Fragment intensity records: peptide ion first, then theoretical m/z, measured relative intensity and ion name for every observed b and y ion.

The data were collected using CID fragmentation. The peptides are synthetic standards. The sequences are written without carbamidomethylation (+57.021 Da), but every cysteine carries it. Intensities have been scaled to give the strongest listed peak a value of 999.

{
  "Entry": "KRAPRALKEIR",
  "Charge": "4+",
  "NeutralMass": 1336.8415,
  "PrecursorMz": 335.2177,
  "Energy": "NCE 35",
  "ions": [[119.418,1,"b3 3+"],[143.105,3,"b2 2+"],[144.605,11,"y2 2+"],[175.119,481,"y1"],[209.126,41,"y3 2+"],[227.150,10,"b4 2+"],[227.482,10,"b6 3+"],[273.174,41,"y4 2+"],[285.203,20,"b2"],[288.203,686,"y2"],[295.859,17,"y7 3+"],[305.201,55,"b5 2+"],[307.875,230,"b8 3+"],[328.210,34,"y8 3+"],[340.719,71,"b6 2+"],[350.889,280,"b9 3+"],[351.889,35,"y9 3+"],[356.240,47,"b3"],[365.235,39,"y6 2+"],[388.584,999,"b10 3+"],[397.261,599,"b7 2+"],[403.923,32,"y10 3+"],[417.246,621,"y3"],[443.285,12,"y7 2+"],[453.293,526,"b4"],[461.309,832,"b8 2+"],[491.811,11,"y8 2+"],[525.830,71,"b9 2+"],[527.330,12,"y9 2+"],[545.341,10,"y4"],[582.372,1,"b10 2+"],[609.394,4,"b5"],[680.431,3,"b6"]]
}

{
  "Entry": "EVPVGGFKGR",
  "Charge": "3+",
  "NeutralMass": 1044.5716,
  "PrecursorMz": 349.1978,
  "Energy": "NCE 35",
  "ions": [[175.119,8,"y1"],[180.621,1,"y3 2+"],[229.118,20,"b2"],[232.140,2,"y2"],[254.156,3,"y4 2+"],[282.666,13,"y5 2+"],[311.177,282,"y6 2+"],[326.171,1,"b3"],[360.235,1,"y3"],[360.711,67,"y7 2+"],[409.238,999,"y8 2+"],[425.239,2,"b4"],[436.237,1,"b9 2+"],[507.304,1,"y4"],[564.325,1,"y5"],[621.347,2,"y6"],[720.415,1,"y7"]]
}

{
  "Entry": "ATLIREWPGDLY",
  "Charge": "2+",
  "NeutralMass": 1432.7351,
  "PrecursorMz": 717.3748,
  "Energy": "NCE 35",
  "ions": [[286.176,10,"b3"],[295.165,50,"y2"],[399.260,11,"b4"],[410.192,5,"y3"],[435.745,2,"b7 2+"],[467.214,3,"y4"],[484.272,24,"b8 2+"],[512.782,2,"b9 2+"],[518.248,5,"y8 2+"],[555.361,39,"b5"],[564.266,881,"y5"],[570.296,237,"b10 2+"],[574.790,3,"y9 2+"],[626.838,597,"b11 2+"],[631.332,46,"y10 2+"],[681.856,2,"y11 2+"],[684.404,76,"b6"],[750.346,55,"y6"],[870.483,999,"b7"],[879.388,15,"y7"],[967.536,26,"b8"],[1024.557,23,"b9"],[1035.489,47,"y8"],[1139.584,143,"b10"],[1148.573,14,"y9"],[1252.668,25,"b11"],[1261.658,6,"y10"]]
}

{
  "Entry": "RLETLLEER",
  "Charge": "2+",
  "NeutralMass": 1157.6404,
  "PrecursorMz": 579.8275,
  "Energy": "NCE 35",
  "ions": [[175.119,87,"y1"],[250.645,1,"b4 2+"],[270.192,27,"b2"],[304.162,627,"y2"],[307.187,1,"b5 2+"],[363.729,3,"b6 2+"],[399.235,91,"b3"],[433.204,17,"y3"],[492.772,5,"b8 2+"],[500.283,21,"b4"],[546.288,24,"y4"],[613.367,61,"b5"],[659.372,24,"y5"],[726.451,182,"b6"],[760.420,156,"y6"],[855.493,999,"b7"],[889.463,60,"y7"],[984.536,276,"b8"],[1002.547,145,"y8"]]
}